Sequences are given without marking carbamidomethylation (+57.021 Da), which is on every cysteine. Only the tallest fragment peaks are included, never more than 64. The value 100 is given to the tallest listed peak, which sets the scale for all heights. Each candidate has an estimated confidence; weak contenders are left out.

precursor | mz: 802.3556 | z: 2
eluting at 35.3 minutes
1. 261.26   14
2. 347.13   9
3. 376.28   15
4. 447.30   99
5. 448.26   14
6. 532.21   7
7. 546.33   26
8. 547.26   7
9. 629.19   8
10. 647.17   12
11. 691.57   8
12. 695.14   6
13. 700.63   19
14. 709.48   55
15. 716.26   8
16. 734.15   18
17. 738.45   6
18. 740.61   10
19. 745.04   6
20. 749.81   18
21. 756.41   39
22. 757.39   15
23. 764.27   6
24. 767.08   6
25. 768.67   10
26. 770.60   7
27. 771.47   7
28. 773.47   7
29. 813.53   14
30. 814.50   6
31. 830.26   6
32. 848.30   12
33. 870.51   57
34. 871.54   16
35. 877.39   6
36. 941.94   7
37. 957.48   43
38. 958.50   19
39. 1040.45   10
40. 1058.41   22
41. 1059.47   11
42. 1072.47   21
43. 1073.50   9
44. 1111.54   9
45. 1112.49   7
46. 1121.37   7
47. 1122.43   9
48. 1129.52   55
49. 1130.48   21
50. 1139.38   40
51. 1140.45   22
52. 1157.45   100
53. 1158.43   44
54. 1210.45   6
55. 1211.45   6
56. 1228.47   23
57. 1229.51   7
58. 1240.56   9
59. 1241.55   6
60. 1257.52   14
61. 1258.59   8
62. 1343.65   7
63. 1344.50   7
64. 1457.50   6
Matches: {"DACQGDSGGPLVADNK": "near certain"}
Mods: only the fixed ones | Bonds covered: 14 of 15 | Measured neutral mass: 1602.697 Da
Ions assigned: 261.26 y2, 347.13 b3, 376.28 y3, 447.30 y4, 448.26 y4 13C, 532.21 b5, 546.33 y5, 547.26 y5 13C, 629.19 b6-H2O, 647.17 b6, 709.48 y14^2+, 716.26 b7-H2O, 734.15 b7, 738.45 y7-H2O, 745.04 y15^2+, 756.41 y7, 757.39 y7 13C, 813.53 y8, 814.50 y8 13C, 830.26 b9-H2O, 848.30 b9, 870.51 y9, 871.54 y9 13C, 957.48 y10, 958.50 y10 13C, 1040.45 b11-H2O, 1058.41 b11, 1059.47 b11 13C, 1072.47 y11, 1073.50 y11 13C, 1111.54 y12-H2O, 1129.52 y12, 1130.48 y12 13C, 1139.38 b12-H2O, 1157.45 b12, 1158.43 b12 13C, 1210.45 b13-H2O, 1211.45 b13-NH3, 1228.47 b13, 1229.51 b13 13C, 1240.56 y13-NH3, 1241.55 y13-NH3 13C, 1257.52 y13, 1258.59 y13 13C, 1343.65 b14, 1344.50 b14 13C, 1457.50 b15

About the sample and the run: The sample was taken from Drosophila melanogaster. Larvae expressing UAS-Ihog-RFP or UAS-RFP (act-Gal4, Gal80ts, 18 h); RFP-Trap agarose immunoprecipitation; single SDS-PAGE gel slice, in-gel trypsin digestion; nanoLC C18 150 min gradient; LTQ-Orbitrap Velos DDA top20 CID. Recorded for this sample: material: whole larvae; genotype: act-Gal4, Gal80ts > UAS-Ihog-RFP; treatment: RFP-Trap pull-down of Ihog-RFP; time: 18 h transgene expression; extract: RFP-Trap immunoprecipitate. Enzymatic digestion was performed using trypsin. Recorded with CID fragmentation (instrument: LTQ Orbitrap Velos). Fragment tolerance: 0.5 m/z.